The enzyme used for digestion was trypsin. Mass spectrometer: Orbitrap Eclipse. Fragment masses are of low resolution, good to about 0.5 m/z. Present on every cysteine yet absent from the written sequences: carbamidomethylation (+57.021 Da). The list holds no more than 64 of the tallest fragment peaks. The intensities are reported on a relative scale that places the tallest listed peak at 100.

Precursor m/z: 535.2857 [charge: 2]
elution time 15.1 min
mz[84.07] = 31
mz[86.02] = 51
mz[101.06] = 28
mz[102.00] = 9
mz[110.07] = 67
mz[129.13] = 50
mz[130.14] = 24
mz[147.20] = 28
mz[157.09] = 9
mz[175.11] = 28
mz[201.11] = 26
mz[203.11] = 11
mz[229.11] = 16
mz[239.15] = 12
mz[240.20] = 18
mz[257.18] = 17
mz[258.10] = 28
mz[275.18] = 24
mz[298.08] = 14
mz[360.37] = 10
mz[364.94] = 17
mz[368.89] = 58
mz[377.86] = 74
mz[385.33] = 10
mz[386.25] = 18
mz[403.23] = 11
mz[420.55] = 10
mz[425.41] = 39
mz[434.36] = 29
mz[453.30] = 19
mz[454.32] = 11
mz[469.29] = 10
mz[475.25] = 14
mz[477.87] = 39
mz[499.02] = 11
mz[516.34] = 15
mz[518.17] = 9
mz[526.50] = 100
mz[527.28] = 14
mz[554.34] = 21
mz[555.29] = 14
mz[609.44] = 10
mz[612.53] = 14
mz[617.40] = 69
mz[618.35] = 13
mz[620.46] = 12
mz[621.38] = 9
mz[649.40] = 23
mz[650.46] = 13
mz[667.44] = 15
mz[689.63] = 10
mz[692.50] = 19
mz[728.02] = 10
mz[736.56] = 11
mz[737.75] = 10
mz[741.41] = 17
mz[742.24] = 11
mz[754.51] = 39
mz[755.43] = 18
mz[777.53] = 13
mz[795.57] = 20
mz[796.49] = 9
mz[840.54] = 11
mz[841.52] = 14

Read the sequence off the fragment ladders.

The precursor appears at m/z 535.2857 with charge 2+; its neutral mass is 1068.557 Da.

From the C-terminus, the y series, with water plus one proton (19.018) as its origin:
y1 147.20: +128.18 = K/Q
y2 275.18: +127.98 = K/Q
y3 403.23: +128.05 = K/Q
y4 516.34: +113.11 = L/I
y5 617.40: +101.06 = T
y6 754.51: +137.11 = H
Last y -> MH+ (whole peptide): 315.05 = maybe E + W; order not shown

b series | from N-terminus | start H+ (1.007):
b2 203.11: +202.10 = maybe A + M, or D + S, or T + T; order not shown
b4 453.30: +250.19 = maybe H + L/I, or S + Y; order not shown
b5 554.34: +101.04 = T
b6 667.44: +113.10 = L/I
b7 795.57: +128.13 = K/Q
What remains between the final b ion and the whole peptide (MH+, less water)? 255.98 = a mass that would fit K/Q + K/Q

From b 203.11, y 754.51 and the neutral mass: 112.95 = L/I

These steps get as far as <202.10>LHTL(K/Q)(K/Q)(K/Q), leaving the gaps open. Leu and Ile weigh the same, so both are written L.

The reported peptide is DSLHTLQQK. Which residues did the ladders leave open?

202.10 = DS (calculated 202.059)
The peptide's calculated mass is 1068.556 Da.

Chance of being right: 0.99
Annotation: 86.02 [immonium L/I]; 110.07 [immonium H]; 129.13 [y1-H2O]; 147.20 [y1]; 175.11 [a2]; 203.11 [b2]; 275.18 [y2]; 377.86 [y6(2+)]; 385.33 [y3-H2O]; 386.25 [y3-NH3]; 403.23 [y3]; 434.36 [y7(2+)]; 453.30 [b4]; 477.87 [y8(2+)]; 516.34 [y4]; 526.50 [p-H2O(2+)]; 554.34 [b5]; 617.40 [y5]; 618.35 [y5+i]; 649.40 [b6-H2O]; 667.44 [b6]; 754.51 [y6]; 755.43 [y6+i]; 777.53 [b7-H2O]; 795.57 [b7]; 796.49 [b7+i]